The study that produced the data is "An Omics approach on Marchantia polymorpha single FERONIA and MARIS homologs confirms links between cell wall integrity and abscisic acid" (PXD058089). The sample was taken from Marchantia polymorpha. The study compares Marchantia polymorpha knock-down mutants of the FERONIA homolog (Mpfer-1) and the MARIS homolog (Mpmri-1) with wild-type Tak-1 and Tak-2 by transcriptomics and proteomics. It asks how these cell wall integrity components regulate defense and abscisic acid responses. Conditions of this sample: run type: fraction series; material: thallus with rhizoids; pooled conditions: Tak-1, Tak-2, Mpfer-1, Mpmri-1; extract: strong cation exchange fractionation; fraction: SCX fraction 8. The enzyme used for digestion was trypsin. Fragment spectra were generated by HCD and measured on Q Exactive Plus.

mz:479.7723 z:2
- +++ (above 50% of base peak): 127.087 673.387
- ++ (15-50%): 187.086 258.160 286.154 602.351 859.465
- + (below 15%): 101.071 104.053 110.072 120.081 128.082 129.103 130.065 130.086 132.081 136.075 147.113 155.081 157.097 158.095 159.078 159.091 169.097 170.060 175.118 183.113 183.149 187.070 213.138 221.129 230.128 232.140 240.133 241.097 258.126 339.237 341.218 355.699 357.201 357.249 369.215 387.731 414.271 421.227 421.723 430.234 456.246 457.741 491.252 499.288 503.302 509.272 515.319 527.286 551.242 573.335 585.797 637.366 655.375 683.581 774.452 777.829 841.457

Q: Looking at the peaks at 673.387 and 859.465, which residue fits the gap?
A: The separation is 186.078, consistent with tryptophan (W) at residue mass 186.079.

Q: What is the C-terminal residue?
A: K, lysine.

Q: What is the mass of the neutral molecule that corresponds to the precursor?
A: The calculation (m/z − 1.00728) × 2 returns 957.530 Da.

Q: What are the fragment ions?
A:
147.113  y1 +K
357.249  y3 +PL
414.271  y4 +G
515.319  y5 +T
258.160  y5(2+)
602.351  y6 +S
673.387  y7 +A
859.465  y8 +W
430.234  y8(2+)
286.154  b2 +VW
129.103  y1-18
130.086  y1-17
339.237  y3-18
655.375  y7-18
841.457  y8-18
421.227  y8-18(2+)
421.723  y8-17(2+)
127.087  int GP-28
155.081  int GP
159.078  int AS
230.128  int WA-28
258.126  int WA
369.215  int TGPL
159.091  Imm-W

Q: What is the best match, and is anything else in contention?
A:
#1 VWASTGPLK | 99%

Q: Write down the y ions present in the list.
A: y1, y3, y4, y5, y6, y7 and y8.